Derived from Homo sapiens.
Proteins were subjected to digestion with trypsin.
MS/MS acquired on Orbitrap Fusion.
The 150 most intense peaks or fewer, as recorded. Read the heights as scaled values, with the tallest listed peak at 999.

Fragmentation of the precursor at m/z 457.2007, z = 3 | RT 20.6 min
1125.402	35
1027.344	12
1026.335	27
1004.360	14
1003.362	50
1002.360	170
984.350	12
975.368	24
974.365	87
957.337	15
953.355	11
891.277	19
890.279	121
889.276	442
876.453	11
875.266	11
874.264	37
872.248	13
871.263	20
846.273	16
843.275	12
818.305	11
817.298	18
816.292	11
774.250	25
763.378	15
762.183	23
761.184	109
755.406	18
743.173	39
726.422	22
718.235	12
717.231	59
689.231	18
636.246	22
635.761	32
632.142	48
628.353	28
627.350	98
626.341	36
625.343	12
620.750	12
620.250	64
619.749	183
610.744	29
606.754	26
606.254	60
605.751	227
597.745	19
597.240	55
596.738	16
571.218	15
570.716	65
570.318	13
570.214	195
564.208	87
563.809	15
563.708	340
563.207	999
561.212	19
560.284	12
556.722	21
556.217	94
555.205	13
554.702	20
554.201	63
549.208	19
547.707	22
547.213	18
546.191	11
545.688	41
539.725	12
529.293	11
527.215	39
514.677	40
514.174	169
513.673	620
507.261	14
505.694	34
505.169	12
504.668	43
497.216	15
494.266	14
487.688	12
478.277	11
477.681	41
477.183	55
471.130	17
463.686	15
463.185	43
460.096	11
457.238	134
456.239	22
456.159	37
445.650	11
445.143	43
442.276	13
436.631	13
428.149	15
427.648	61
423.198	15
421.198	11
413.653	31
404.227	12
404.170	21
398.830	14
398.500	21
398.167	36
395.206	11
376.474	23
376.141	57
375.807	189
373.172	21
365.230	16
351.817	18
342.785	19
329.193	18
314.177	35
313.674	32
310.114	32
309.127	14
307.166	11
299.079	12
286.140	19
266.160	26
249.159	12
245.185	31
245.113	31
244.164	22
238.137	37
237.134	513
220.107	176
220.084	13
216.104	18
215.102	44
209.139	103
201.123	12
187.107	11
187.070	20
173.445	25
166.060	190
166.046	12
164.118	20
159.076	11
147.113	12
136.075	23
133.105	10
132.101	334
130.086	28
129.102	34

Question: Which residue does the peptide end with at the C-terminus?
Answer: Leucine or isoleucine (L/I).

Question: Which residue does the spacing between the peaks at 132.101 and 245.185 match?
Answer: Observed 113.084, residue mass 113.084, matched to leucine or isoleucine (L/I).

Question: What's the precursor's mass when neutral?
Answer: 1368.580 Da, from (m/z − 1.00728) × 3.

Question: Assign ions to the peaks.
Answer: 132.101 = y1; 245.185 = y2; 635.761 = y10^2+; 237.134 = b2; 365.230 = b3; 494.266 = b4; 816.292 = b6; 953.355 = b7; 477.183 = b7^2+; 505.694 = b8^2+; 1125.402 = b9; 563.207 = b9^2+; 619.749 = b10^2+; 554.201 = b9-H2O^2+; 610.744 = b10-H2O^2+; 209.139 = a2; 286.140 = GDL internal; 310.114 = HGD internal; 423.198 = HGDL internal; 460.096 = C[+58.0055]C[+58.0055]H internal; 471.130 = C[+58.0055]HGD internal; 556.217 = HKEC[+58.0055] internal; 133.105 = y1 isotope; 238.137 = b2 isotope; 477.681 = b7^2+ isotope; 554.702 = b9-H2O^2+ isotope; 555.205 = b9-H2O^2+ 2nd isotope; 563.708 = b9^2+ isotope; 564.208 = b9^2+ 2nd isotope; 620.250 = b10^2+ isotope; 620.750 = b10^2+ 2nd isotope

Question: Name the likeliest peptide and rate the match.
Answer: VHKEC[+58.0055]C[+58.0055]HGDLL - almost certain